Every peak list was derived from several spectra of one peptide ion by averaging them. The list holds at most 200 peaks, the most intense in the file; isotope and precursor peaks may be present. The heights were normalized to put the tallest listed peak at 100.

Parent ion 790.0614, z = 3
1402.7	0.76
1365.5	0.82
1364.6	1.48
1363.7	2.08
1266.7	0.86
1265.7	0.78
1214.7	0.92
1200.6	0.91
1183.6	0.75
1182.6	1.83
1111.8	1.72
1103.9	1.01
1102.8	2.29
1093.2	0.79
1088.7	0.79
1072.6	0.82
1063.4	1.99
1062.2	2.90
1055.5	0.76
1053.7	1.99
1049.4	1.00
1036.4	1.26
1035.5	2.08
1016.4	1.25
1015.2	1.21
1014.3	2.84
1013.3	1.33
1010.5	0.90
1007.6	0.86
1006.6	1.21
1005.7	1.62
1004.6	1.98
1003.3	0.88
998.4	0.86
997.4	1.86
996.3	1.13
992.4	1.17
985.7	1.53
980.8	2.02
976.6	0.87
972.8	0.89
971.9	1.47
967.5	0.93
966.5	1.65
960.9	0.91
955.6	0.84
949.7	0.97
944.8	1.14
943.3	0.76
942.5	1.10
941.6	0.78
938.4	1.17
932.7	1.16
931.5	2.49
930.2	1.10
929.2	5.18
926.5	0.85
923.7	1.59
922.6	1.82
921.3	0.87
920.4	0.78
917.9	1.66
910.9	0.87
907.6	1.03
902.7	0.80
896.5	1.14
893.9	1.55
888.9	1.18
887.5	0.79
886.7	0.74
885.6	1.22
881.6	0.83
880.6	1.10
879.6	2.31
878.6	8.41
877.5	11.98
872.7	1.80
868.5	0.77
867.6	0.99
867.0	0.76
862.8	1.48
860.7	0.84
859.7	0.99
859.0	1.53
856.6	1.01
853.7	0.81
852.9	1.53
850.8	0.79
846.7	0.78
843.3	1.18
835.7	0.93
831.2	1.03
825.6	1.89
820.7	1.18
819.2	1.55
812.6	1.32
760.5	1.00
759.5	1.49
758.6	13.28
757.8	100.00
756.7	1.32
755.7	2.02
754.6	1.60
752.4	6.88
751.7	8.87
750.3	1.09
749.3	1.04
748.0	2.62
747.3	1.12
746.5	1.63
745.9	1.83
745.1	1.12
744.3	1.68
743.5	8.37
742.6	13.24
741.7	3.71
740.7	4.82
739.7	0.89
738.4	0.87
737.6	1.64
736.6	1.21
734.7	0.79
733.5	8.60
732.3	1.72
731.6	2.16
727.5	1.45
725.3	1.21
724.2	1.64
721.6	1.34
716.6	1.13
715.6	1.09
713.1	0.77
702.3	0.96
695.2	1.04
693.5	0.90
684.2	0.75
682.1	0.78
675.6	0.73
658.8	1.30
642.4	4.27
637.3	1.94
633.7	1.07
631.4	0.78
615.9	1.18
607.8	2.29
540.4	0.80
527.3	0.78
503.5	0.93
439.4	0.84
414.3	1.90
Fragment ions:
* 877.5 = y8
* 929.2 = y16^2
* 1363.7 = b11
* 980.8 = b17^2
* 1062.2 = b18^2 +Y
* 1014.3 = y18-H3PO4^2
* 1035.5 = b9-H2O
* 931.5 = b17-H3PO4^2
* 757.8 = prec-H3PO4^3
* 878.6 = y8 M+1
* 1036.4 = b9-H2O M+1
* 1364.6 = b11 M+1
Putative peptide: SRTS[Phospho]LNNLSFYKPNASVYVK
How sure: 40%
Competing matches: S[Phospho]RTSLNNLSFYKPNASVYVK, probability 30%; SRT[Phospho]SLNNLSFYKPNASVYVK, probability 20%
The fragments leave the site open.

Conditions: Sample source (organism): Plasmodium falciparum. Dissociation method: CID. Low-resolution MS/MS; allow 0.5 m/z on fragment masses.